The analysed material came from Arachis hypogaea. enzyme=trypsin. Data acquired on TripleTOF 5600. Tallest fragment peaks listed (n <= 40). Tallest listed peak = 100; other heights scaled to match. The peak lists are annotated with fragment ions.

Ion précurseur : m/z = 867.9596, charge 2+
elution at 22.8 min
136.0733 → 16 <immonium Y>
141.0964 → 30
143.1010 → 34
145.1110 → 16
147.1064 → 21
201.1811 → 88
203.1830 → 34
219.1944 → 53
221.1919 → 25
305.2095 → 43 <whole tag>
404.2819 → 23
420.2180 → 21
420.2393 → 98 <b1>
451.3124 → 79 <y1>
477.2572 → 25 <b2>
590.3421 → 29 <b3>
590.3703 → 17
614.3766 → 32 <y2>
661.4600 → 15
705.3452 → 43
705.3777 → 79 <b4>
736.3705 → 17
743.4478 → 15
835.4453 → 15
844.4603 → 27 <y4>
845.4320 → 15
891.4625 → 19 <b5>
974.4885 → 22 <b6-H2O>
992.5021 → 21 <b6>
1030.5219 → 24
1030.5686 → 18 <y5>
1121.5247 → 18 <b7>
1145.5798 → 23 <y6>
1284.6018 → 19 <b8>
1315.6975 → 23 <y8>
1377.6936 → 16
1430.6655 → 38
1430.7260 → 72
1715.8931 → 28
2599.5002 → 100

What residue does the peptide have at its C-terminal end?
Residue: lysine (K).

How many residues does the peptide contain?
Number of residues: 9.

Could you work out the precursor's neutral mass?
The value is 1733.905 Da, the product of (m/z − 1.00728) and 2.

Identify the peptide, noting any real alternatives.
#1 [+304.2054]-DGIDWTEYK[+304.2054] | very high, 99%